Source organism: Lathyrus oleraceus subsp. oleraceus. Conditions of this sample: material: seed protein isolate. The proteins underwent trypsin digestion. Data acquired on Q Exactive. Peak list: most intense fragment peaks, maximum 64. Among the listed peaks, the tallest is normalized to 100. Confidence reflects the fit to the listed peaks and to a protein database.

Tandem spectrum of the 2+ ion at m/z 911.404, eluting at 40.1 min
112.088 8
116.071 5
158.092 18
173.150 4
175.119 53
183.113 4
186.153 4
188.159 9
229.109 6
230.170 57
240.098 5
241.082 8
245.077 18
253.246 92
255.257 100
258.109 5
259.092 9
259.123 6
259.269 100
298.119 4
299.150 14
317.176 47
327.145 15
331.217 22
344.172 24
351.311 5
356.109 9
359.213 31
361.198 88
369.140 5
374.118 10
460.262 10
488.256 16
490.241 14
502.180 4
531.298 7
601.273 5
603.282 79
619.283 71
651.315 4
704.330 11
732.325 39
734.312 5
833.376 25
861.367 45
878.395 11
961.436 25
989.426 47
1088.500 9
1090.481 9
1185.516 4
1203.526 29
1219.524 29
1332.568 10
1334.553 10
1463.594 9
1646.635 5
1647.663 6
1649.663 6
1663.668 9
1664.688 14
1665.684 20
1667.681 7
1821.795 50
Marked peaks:
175.119  y_1
361.198  y_2
490.241  y_3
619.283  y_4
734.312  y_5
833.376  y_6
961.436  y_7
1090.481  y_8
1219.524  y_9
1334.553  y_10
1463.594  y_11
359.213  b_1
488.256  b_2
603.282  b_3
732.325  b_4
861.367  b_5
989.426  b_6
1088.500  b_7
1203.526  b_8
1332.568  b_9
158.092  y_1-NH3
344.172  y_2-NH3
601.273  y_4-H2O
1185.516  b_8-H2O
331.217  a_1
460.262  a_2
704.330  a_4
1821.795  parent
240.098  int EQ-H2O
241.082  int EE-H2O
245.077  int ED
258.109  int EQ
259.092  int EE
356.109  int EDE-H2O
374.118  int EDE
502.180  int DEEQ
112.088  R-NH3 immonium
230.170  intact tag
Candidates:
1. (tmt)-EEDEEQVDEEWR: 0.99
Mods: a TMT 6/10/11-plex tag on the N-terminus; Share of listed intensity explained: 64%; Bonds covered: 11 of 11; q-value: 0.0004; Measured neutral mass: 1820.793 Da